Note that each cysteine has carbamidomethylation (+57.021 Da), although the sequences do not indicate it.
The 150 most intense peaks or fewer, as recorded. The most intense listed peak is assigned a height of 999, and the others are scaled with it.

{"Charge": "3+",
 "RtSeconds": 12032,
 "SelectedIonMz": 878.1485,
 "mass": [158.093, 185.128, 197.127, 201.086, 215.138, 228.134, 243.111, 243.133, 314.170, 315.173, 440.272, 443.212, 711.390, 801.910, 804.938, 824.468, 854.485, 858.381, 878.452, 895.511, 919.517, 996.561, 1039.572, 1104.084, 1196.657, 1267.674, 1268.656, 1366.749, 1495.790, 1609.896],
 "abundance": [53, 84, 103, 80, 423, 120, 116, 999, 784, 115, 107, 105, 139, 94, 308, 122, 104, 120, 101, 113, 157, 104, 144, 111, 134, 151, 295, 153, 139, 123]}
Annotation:
440.272,y3
711.390,y6
824.468,y7
895.511,y8
996.561,y9
1196.657,y11
1267.674,y12
1366.749,y13
1495.790,y14
804.938,y15 2+
243.133,b2
314.170,b3
215.138,a2
185.128,int(AL)
201.086,int(EA)
228.134,int(NL)
243.111,int(QN)
443.212,int(EALE)
315.173,b3 isotope
ID: IEALELQNLLEVAEATAIAAEHRK
Conf.: 99%
Modifications: none
Monoisotopic mass: 2631.4232 Da
Error: +0.2 ppm
Explained intensity: 75%
Backbone bonds with an ion: 12 of 23
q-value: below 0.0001
Observed mass: 2631.424 Da
Residues whose order the peaks leave open: I1-E2, L4-L9, E14-A15, A19-E21, H22-K24

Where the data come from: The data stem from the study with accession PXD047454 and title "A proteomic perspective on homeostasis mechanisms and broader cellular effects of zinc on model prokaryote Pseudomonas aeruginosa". The biological source of the sample is Pseudomonas aeruginosa PAO1. Experimental condition: material: cells; medium: M9 minimal medium; time: 16 h (mid-log phase). Protease for the digest: trypsin. MS instrument: Q Exactive.